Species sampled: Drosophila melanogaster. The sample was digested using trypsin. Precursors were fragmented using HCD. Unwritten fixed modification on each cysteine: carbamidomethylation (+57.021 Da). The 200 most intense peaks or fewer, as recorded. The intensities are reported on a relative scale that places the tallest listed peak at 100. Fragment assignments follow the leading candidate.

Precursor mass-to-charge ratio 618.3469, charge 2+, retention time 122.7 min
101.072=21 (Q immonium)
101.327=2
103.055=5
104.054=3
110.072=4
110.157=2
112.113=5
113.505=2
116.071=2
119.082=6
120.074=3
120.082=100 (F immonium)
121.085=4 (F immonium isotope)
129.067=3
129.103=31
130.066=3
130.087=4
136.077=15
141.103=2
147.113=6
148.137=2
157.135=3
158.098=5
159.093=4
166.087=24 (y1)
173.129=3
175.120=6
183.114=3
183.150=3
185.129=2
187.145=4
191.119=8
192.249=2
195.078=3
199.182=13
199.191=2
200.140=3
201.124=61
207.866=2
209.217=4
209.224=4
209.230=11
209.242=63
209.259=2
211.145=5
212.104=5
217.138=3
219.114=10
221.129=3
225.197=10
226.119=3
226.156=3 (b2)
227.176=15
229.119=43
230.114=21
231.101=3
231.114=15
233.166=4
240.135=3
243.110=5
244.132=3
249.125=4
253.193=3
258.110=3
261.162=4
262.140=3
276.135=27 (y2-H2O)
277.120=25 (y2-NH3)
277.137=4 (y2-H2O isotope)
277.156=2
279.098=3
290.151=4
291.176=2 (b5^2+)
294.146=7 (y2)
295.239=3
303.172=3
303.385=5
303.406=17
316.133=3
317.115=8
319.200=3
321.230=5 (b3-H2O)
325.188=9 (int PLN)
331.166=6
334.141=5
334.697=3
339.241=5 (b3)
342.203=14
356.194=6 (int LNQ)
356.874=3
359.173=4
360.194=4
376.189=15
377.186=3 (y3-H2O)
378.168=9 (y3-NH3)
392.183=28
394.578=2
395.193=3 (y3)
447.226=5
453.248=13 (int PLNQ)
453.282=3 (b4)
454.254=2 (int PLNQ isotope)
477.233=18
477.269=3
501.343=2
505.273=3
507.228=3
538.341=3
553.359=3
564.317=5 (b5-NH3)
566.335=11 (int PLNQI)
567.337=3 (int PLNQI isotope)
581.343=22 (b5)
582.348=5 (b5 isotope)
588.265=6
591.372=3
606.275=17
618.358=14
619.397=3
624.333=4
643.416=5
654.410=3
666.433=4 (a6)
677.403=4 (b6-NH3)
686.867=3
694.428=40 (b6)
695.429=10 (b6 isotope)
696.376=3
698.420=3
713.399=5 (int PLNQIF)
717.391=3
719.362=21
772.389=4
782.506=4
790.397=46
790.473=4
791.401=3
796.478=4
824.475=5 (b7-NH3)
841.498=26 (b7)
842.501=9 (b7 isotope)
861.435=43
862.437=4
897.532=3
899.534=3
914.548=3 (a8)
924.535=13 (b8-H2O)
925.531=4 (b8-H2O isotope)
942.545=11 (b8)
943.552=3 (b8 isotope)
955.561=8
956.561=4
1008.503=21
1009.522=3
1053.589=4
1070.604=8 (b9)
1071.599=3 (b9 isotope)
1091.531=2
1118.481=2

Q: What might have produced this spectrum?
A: KPLNQIFTQF
How sure: 99%

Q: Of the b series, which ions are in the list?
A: b2, b3, b4, b5, b6, b7, b8 and b9.

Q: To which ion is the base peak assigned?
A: m/z 120.082: F immonium, the immonium ion of phenylalanine.